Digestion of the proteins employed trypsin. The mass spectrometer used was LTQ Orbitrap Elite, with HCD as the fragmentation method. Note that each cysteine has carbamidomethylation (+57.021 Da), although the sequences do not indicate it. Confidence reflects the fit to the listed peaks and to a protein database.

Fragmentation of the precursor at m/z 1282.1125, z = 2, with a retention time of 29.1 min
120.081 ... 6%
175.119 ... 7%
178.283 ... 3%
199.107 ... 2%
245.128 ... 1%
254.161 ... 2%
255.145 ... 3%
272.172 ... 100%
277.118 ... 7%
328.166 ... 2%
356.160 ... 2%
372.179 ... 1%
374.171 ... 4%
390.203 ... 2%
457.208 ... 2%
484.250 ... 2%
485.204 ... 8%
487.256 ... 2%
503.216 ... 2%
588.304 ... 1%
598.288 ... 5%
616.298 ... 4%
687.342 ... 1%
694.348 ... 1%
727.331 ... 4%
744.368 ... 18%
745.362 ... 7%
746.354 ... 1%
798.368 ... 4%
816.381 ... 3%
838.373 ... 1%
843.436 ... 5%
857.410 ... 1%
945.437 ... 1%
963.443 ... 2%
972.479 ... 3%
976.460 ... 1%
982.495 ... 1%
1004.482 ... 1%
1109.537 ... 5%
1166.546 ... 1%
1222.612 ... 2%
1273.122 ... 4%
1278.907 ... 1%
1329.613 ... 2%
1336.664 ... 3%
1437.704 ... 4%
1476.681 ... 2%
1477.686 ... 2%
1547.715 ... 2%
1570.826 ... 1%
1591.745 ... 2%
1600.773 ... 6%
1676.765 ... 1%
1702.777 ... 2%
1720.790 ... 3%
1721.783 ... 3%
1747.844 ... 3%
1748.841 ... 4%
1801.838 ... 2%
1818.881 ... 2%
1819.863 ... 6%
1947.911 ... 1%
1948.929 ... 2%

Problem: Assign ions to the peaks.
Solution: {"imm F": 120.081, "y1": 175.119, "a2": 199.107, "int PF": 245.128, "y2-H2O": 254.161, "y2-NH3": 255.145, "y2": 272.172, "int FE": 277.118, "b3-H2O": 356.160, "int ELE": 372.179, "b3": 374.171, "int FEL": 390.203, "y4": 484.250, "b4-H2O": 485.204, "int PFEL": 487.256, "b4": 503.216, "a5": 588.304, "b5-H2O": 598.288, "b5": 616.298, "b6-H2O": 727.331, "y6": 744.368, "b7-H2O": 798.368, "b7": 816.381, "y7": 843.436, "b8-H2O": 945.437, "b8": 963.443, "y8": 972.479, "y9": 1109.537, "y10": 1222.612, "y11": 1336.664, "y12": 1437.704, "b13": 1591.745, "y13": 1600.773, "b14-H2O": 1702.777, "b14": 1720.790, "b14 isotope": 1721.783, "y14": 1747.844, "y14 isotope": 1748.841, "b15-H2O": 1801.838, "y15": 1818.881, "b15": 1819.863, "y16": 1947.911, "y16 isotope": 1948.929}

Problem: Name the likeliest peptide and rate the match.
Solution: EPFELEAFYTNLHEVPYPDPR (99%)